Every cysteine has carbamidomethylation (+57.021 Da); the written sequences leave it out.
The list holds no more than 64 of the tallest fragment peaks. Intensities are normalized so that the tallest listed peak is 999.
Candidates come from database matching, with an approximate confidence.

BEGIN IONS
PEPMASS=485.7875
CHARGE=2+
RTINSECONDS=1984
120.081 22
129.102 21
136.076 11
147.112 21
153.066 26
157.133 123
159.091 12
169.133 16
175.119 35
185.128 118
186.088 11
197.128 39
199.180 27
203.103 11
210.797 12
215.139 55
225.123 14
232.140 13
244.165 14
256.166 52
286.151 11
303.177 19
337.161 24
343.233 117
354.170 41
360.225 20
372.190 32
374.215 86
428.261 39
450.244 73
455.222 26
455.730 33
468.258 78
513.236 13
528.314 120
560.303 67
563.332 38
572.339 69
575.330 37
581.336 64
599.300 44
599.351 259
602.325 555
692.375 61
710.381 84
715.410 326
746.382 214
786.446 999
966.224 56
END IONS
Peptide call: ALALDIAAGR (99%)
PTMs: none | Elemental formula: C42H75N13O13 | Theoretical neutral mass: 969.5607 Da | Share of listed intensity explained: 55% | Bonds covered: 7 of 9 | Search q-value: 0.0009 | From protein: Uncharacterized protein (CHLRE_16g695050v5, A0A2K3CS97) | Protein positions: 196-205 | Neutral mass: 969.560 Da
Peak labels: y1+ = 175.119 | y2+ = 232.140 | y3+ = 303.177 | y4+ = 374.215 | y6+ = 602.325 | y7+ = 715.410 | y8+ = 786.446 | b2+ = 185.128 | b3+ = 256.166 | y3-NH3+ = 286.151 | a2+ = 157.133

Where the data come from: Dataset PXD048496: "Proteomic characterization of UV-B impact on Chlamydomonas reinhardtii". The analysed material came from Chlamydomonas reinhardtii. Experimental condition: material: cells, membrane-enriched pellet; treatment: control (UV-B blocked); time: 16 h; medium: High Salt Medium. Proteins were proteolysed with trypsin. MS/MS acquired on Q Exactive HF.